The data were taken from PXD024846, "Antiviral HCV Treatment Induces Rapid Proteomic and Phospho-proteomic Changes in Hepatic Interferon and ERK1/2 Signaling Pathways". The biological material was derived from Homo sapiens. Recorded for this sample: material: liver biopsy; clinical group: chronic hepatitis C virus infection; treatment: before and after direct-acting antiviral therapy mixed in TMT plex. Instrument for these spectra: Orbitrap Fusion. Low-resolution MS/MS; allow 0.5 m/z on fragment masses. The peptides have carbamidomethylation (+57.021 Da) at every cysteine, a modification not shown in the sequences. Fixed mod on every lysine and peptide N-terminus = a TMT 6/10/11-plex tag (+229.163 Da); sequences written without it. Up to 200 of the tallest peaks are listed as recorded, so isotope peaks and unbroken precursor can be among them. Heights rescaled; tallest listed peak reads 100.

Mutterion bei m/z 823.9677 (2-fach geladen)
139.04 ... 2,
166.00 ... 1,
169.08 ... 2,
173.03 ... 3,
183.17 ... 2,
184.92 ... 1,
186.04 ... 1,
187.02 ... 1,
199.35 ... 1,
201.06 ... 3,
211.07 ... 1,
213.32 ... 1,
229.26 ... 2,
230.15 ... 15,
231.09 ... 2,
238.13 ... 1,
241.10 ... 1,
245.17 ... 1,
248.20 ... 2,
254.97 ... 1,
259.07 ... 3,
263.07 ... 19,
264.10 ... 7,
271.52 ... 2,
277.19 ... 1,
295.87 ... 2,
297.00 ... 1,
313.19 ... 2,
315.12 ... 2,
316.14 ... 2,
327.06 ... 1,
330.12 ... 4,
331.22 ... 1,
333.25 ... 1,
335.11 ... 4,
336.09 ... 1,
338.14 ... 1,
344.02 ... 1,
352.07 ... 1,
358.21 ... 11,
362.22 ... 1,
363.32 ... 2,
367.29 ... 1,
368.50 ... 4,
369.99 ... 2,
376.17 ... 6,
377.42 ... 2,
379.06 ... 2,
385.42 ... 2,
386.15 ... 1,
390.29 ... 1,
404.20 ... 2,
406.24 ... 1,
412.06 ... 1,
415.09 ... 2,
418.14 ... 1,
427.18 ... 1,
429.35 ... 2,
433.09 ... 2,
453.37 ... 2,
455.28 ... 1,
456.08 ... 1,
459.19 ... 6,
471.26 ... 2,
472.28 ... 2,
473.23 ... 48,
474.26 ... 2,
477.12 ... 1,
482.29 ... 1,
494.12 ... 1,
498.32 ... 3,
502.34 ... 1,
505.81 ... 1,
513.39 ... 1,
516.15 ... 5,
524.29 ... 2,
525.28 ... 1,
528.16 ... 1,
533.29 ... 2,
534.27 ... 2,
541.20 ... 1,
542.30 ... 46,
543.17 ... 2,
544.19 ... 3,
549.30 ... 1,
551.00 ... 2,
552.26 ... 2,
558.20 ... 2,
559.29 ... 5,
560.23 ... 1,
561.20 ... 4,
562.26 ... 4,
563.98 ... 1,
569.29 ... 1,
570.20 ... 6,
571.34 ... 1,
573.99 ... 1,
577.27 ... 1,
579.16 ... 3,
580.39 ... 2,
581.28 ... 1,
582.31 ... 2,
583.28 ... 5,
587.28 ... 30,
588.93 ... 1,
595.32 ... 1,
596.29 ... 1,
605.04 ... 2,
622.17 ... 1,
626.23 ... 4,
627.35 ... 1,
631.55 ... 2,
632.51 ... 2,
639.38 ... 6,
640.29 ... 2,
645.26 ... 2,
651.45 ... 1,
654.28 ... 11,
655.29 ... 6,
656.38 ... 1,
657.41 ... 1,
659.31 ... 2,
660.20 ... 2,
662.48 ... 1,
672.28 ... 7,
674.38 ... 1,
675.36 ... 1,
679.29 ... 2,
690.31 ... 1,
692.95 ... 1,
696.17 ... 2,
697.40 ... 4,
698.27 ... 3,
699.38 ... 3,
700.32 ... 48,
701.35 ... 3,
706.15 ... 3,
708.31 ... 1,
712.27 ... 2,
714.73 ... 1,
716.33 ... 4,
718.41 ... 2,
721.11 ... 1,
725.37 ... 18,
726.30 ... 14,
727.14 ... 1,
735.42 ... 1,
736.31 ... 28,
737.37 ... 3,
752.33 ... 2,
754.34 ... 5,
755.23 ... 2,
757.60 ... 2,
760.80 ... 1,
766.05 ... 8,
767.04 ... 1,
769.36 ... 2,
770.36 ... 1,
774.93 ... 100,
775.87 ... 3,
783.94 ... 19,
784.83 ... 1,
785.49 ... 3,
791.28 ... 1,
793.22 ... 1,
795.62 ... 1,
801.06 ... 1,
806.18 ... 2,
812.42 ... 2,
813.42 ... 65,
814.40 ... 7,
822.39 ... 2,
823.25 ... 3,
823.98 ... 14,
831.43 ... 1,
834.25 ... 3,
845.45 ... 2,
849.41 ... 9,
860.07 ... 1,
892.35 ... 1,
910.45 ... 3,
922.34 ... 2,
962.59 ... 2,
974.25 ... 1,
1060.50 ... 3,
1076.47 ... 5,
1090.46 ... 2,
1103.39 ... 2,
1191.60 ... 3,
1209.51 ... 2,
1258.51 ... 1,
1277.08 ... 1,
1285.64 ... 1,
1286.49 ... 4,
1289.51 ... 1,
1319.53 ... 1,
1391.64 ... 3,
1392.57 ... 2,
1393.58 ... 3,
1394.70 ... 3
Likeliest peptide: QTGAILPPS(+79.97)PK
How sure: confident
Elemental formula: C66[13C]8H126N15[15N]2O22P; Monoisotopic mass: 1645.9210 Da; Error: -0.1 ppm; Intensity explained: 51%; Cleavages seen: 8 of 10; Protein: Lipoamide acyltransferase component of branched-chain alpha-keto acid dehydrogenase complex, mitochondrial (DBT, P11182); Protein's organism: Homo sapiens; Precursor neutral mass: 1645.921 Da; Order taken from the database: Q1-T2, P8-S9
Peak annotations: 330.12 = a1 | 358.21 = b1 or y1-18 | 376.17 = y1 | 459.19 = b2 | 473.23 = y2 | 498.32 = b3-18 | 516.15 = b3 | 542.30 = y3-98 | 543.17 = y3-98 isotope | 559.29 = a4 | 570.20 = b4-17 | 571.34 = b4-17 isotope | 587.28 = b4 | 639.38 = y4-98 | 700.32 = b5 | 701.35 = b5 isotope | 736.31 = y5-98 | 774.93 = precursor-98^2 | 813.42 = b6 | 814.40 = b6 isotope | 849.41 = y6-98 | 910.45 = b7 | 1060.50 = y7 | 1076.47 = b9-98 | 1191.60 = y10-98